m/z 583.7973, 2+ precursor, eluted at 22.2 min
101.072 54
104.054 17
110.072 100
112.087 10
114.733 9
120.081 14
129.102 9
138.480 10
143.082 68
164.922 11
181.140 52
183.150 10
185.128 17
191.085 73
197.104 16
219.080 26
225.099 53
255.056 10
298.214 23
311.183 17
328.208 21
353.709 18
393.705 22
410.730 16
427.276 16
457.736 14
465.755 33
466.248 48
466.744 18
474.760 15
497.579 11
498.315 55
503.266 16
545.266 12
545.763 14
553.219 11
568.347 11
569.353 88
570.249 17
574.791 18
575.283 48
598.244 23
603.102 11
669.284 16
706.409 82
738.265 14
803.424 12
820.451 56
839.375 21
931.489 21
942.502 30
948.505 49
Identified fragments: imm Q (101.072), imm M (104.054), imm H (110.072), imm F (120.081), int AA (143.082), y(1) (181.140), a(2) (191.085), b(2) (219.080), y(2)-NH3 (311.183), y(2) (328.208), y(6)++ (353.709), y(7)++ (410.730), y(3) (427.276), y(8)-NH3++ (466.248), y(8)++ (474.760), y(4) (498.315), y(5) (569.353), a(5) (570.249), prec-H2O++ (574.791), prec-NH3++ (575.283), b(5) (598.244), b(6) (669.284), y(6) (706.409), y(7)-NH3 (803.424), y(7) (820.451), b(8) (839.375), y(8)-NH3 (931.489), y(8) (948.505)
Potential peptides:
  SMQNHAAVFR(+6.02), 99%
Modifications: a heavy SILAC label on R10
Theoretical neutral mass: 1165.5758 Da
Bonds covered: 8 of 9
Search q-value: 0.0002
Taxon: Homo sapiens
Stretches of unproven order: S1-M2

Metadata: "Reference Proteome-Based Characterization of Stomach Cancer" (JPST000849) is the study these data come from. Species: Homo sapiens. Quantitative proteomic characterization of stomach (gastric) cancer cell lines using a SILAC-labelled reference proteome as an internal standard. Several gastric cancer cell lines (SNU-1, SNU-5, SNU-16, MKN-45, MKN-74) were analysed with replicates and peptide fractionation. Sample conditions: strain: SNU-16; material: cells; health: stomach cancer; fraction: fraction 6. The digest was prepared with trypsin. Tandem mass spectra were obtained on Q Exactive by means of HCD fragmentation.